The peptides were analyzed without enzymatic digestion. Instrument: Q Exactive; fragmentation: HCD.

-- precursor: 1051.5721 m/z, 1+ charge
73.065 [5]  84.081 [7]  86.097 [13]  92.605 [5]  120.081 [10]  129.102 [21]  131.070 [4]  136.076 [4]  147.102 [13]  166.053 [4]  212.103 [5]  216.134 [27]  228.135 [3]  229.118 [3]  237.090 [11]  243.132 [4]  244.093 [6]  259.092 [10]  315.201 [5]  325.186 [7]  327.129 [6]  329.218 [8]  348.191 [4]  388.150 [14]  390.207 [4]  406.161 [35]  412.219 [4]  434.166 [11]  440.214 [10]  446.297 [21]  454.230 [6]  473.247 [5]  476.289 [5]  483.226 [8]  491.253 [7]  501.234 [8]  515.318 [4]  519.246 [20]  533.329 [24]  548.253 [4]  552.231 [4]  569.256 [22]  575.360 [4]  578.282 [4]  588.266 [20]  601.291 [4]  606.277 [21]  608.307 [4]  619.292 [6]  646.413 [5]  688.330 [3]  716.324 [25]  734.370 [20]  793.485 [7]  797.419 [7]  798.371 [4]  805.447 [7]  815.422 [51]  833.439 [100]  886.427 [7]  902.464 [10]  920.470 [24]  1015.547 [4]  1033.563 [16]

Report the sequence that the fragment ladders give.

The 1+ precursor ion, m/z 1051.5721, has neutral mass 1050.565 Da.

The y series goes from the C-terminus, and its starting value is water plus a proton (19.018):
y 446.297: +427.279 = a gap of unknown composition
y 533.329: +87.032 = S
y 646.413: +113.084 = L/I
y 793.485: +147.072 = F
Remainder from the last y ion to MH+: 258.09 = tentatively E + E

b series (read from the N-terminus; start 1.007, a proton):
b2 259.092: +258.085 = tentatively E + E
b3 406.161: +147.069 = F
b4 519.246: +113.085 = L/I
b5 606.277: +87.031 = S
b6 734.370: +128.093 = K
b7 833.439: +99.069 = V
b8 920.470: +87.031 = S
Step from the final b ion to the whole peptide (MH+ - H2O): 113.09 = L/I

Combined: {258.085}FLSKVSL. These steps give only the mass of each gap. Read L as L or I.

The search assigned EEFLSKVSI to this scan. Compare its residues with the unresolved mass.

258.085: EE, 258.085 by calculation
The whole peptide comes to 1050.560 Da, against 1050.565 measured.

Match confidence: secure, 99%
Identified fragments: 84.081 [immonium K-NH3], 86.097 [immonium L/I], 120.081 [immonium F], 216.134 [internal SK], 259.092 [b2], 315.201 [internal SKV], 329.218 [internal LSK], 348.191 [internal FLS], 406.161 [b3], 446.297 [y4], 476.289 [internal FLSK], 491.253 [a4], 501.234 [b4-H2O], 515.318 [y5-H2O], 519.246 [b4], 533.329 [y5], 578.282 [a5], 588.266 [b5-H2O], 606.277 [b5], 646.413 [y6], 734.370 [b6], 793.485 [y7], 805.447 [a7], 815.422 [b7-H2O], 833.439 [b7], 902.464 [b8-H2O], 920.470 [b8], 1033.563 [precursor-H2O]